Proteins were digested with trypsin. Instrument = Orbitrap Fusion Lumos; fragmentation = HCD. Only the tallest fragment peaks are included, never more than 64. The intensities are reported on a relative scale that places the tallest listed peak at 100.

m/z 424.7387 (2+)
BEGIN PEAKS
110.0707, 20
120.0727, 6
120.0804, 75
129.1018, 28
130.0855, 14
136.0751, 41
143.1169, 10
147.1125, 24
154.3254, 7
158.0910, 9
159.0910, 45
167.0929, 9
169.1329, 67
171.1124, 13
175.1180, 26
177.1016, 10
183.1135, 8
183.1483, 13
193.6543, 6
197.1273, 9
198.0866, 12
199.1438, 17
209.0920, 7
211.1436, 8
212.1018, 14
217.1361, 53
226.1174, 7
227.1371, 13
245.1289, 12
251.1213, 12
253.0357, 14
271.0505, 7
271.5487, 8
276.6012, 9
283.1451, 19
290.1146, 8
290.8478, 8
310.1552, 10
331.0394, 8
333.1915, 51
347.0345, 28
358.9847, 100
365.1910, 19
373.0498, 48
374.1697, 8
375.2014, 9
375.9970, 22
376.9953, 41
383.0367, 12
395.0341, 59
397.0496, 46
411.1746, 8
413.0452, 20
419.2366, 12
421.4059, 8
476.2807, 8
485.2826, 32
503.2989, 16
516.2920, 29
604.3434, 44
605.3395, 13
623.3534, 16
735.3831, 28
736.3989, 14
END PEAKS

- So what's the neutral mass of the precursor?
  Subtract 1.00728 from the m/z and multiply the result by 2: 847.463 Da.

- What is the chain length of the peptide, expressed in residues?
  The peptide is 7 residues long.

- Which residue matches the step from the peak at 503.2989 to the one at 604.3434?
  A gap of 101.0445 fits threonine (T), residue mass 101.0477.

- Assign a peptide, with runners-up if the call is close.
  {"IMTGLWK": "firm, 98%"}

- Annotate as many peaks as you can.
  217.1361 a2+, 333.1915 y2+, 159.0910 imm W, 604.3434 y5+, 485.2826 y4-H2O+, 735.3831 y6+, 129.1018 y1-H2O+, 147.1125 y1+, 503.2989 y4+, 130.0855 y1-NH3+, 245.1289 b2+, 290.1146 internal MTG

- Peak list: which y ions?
  y1, y2, y4, y5 and y6.